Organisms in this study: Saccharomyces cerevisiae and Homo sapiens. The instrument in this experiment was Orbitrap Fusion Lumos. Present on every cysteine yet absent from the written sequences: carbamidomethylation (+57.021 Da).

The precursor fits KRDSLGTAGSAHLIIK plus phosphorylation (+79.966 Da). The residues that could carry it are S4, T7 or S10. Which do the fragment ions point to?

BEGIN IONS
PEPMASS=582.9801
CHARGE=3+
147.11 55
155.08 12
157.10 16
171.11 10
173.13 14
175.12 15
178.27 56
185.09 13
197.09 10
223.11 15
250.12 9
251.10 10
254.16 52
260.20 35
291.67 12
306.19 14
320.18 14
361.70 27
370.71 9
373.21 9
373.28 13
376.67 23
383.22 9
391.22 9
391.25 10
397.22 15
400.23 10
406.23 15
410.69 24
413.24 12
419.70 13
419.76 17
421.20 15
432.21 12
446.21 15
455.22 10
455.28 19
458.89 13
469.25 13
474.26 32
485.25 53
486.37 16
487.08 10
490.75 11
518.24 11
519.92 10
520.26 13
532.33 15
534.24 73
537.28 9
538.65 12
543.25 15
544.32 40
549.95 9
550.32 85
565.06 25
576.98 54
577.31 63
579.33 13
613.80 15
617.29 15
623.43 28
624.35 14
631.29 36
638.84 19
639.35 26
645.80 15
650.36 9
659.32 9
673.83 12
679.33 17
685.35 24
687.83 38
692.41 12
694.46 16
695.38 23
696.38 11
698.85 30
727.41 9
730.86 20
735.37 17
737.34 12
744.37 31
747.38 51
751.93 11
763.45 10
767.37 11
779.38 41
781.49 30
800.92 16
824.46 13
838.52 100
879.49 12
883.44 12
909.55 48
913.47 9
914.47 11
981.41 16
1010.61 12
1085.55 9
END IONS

ion(s): b6 at 737.34 and y10 at 1010.61 | fits: S4 | does not fit: T7. When tested against y7 at 781.49, y8 at 838.52 and y9 at 909.55, the placement at S4 holds and the placement at S10 does not. So it is S4: KRDS[+79.9663]LGTAGSAHLIIK.

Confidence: 99%
Assigned peaks: y8 = 838.52, precursor-H3PO4³⁺ = 550.32, precursor-H2O³⁺ iso1 = 577.31, y1 = 147.11, precursor-H2O³⁺ = 576.98, y9 = 909.55, b13²⁺ = 687.83, b12²⁺ = 631.29, y2 = 260.20, b14²⁺ = 744.37, y7 = 781.49, y5 = 623.43, b13-H3PO4²⁺ iso1 = 639.35, b7-H2O²⁺ = 410.69, b14-H3PO4²⁺ = 695.38, y9²⁺ = 455.28, b13-H3PO4²⁺ = 638.84, y8²⁺ = 419.76, b14-H2O²⁺ = 735.37, y6 = 694.46, y4 = 486.37, b15²⁺ = 800.92, b8-H3PO4²⁺ = 406.23, b8-H2O²⁺ = 446.21, b6-H3PO4²⁺ = 320.18, b7²⁺ = 419.70, y3 = 373.28, b4-H3PO4 = 469.25, b6 = 737.34, b5-H3PO4²⁺ = 291.67, y10 = 1010.61, b15-H3PO4²⁺ = 751.93, b10-H2O²⁺ = 518.24, b3 = 400.23, internal LG = 171.11, b8²⁺ = 455.22, y7²⁺ = 391.25, b7-H3PO4²⁺ = 370.71